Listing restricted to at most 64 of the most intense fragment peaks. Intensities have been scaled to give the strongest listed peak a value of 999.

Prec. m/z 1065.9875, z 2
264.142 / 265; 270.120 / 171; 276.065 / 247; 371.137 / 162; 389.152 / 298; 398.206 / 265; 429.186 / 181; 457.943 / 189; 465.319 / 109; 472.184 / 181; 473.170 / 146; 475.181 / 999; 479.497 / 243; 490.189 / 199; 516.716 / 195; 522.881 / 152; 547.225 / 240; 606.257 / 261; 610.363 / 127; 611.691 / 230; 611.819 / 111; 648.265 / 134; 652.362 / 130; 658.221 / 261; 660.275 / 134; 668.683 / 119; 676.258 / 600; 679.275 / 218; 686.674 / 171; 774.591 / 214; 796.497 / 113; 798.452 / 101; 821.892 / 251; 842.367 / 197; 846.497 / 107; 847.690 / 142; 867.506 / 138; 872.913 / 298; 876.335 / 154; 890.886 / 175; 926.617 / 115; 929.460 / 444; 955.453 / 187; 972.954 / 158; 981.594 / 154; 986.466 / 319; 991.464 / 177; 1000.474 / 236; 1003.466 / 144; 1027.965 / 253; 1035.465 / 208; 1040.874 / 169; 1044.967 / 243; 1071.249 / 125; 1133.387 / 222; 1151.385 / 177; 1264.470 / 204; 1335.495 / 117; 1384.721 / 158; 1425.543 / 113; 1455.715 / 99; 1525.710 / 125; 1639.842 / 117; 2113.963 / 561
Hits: {"C(cam)DITGEAC(cam)EDIASVLVHNK": 0.99}
Mods: carbamidomethylation on C1 and carbamidomethylation on C8 | Mass error: -5.5 ppm | Share of listed intensity explained: 25% | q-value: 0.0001 | Protein: NACHT, LRR and PYD domains-containing protein 9 (NLRP9, Q288C4) | Observed mass: 2129.960 Da | Stretches of unproven order: C1-D2, A7-D10, S13-V14, L15-V16, H17-K19
Peak labels: 276.065 b2, 371.137 b3-H2O, 389.152 b3, 398.206 y3, 472.184 b4-H2O, 490.189 b4, 547.225 b5, 610.363 y5, 648.265 a6, 676.258 b6, 867.506 y8, 1133.387 b10-H2O, 1151.385 b10, 1264.470 b11, 1335.495 b12, 1455.715 y13

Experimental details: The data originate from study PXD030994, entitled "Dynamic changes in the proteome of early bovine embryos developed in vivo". The sample originates from Bos taurus. The sample: strain: Holstein (donor dams); material: pooled embryos; setting: developed in vivo; time: blastocyst. Protein cleavage by trypsin. Source instrument: timsTOF Pro.